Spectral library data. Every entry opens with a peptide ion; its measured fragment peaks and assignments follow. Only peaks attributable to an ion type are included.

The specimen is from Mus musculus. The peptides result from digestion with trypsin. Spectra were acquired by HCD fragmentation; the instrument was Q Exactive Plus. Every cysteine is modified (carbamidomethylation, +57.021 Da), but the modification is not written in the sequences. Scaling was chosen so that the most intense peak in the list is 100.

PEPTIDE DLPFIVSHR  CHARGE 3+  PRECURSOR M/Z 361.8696
86.097 : 100 <imm. L/I>
88.040 : 5 <a1>
110.071 : 11 <imm. H>
120.081 : 68 <imm. F>
158.092 : 7 <y1-NH3>
175.119 : 40 <y1>
187.107 : 6 <int. VS>
201.123 : 99 <a2>
217.133 : 43 <int. PF-CO>
229.118 : 6 <b2>
233.164 : 15 <int. FI-CO>
245.128 : 33 <int. PF>
261.159 : 5 <int. FI>
285.832 : 9 <y7+++>
312.179 : 5 <y2>
358.211 : 5 <int. LPF>
379.718 : 4 <y6++>
399.208 : 20 <y3>
428.247 : 5 <y7++>
498.275 : 38 <y4>
611.358 : 42 <y5>
758.428 : 30 <y6>
Chance of being right: 99%

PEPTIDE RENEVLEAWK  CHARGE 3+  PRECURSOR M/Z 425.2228
102.055 : 17 <imm. E>
129.102 : 13 <y1-H2O>
130.086 : 8 <y1-NH3>
147.112 : 17 <y1>
159.091 : 29 <imm. W>
215.139 : 7 <int. LE-CO>
243.133 : 13 <int. LE>
286.150 : 6 <b2>
314.170 : 12 <int. LEA>
333.191 : 20 <y2>
400.193 : 26 <b3>
404.228 : 18 <y3>
501.240 : 37 <a4>
529.235 : 100 <b4>
533.271 : 23 <y4>
600.310 : 8 <a5>
628.302 : 23 <b5>
646.353 : 33 <y5>
Chance of being right: 99%